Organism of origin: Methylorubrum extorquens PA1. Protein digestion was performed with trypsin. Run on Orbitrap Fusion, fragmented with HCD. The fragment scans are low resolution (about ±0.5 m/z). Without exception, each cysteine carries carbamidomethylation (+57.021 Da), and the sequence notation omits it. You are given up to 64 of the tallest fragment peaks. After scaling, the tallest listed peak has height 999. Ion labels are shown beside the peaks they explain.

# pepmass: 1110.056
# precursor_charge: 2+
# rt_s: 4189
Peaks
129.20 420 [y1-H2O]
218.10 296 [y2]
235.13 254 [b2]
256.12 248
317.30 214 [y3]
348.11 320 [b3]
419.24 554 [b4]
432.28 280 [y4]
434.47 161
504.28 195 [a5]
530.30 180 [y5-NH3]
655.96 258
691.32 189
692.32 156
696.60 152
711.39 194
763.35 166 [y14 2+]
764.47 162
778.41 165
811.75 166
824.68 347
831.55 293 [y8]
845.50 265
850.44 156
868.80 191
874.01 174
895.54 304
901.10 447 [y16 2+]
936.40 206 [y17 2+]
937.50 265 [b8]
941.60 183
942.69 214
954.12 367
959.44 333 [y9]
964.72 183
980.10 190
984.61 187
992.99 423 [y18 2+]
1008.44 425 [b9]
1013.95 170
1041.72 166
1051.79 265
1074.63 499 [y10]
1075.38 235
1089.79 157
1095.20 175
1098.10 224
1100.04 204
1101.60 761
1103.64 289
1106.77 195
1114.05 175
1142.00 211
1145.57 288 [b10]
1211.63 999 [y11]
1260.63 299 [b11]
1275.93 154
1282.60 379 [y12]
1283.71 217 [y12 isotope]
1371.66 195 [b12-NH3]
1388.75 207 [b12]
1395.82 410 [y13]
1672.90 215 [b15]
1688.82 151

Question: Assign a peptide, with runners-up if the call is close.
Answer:
* YALALYELAHDQGQVDDVAK [0.99]

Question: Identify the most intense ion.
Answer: The m/z 1211.63 peak is y11, meaning the last 11 residues (HDQGQVDDVAK), charge 1+.

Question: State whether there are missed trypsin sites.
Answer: Count: 0.

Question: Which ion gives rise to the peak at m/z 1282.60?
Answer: The peak at m/z 1282.60 belongs to y12, i.e. the last 12 residues (AHDQGQVDDVAK), charge 1+.

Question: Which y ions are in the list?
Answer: y2, y3, y4, y8, y9, y10, y11, y12, y13, y14, y16, y17 and y18.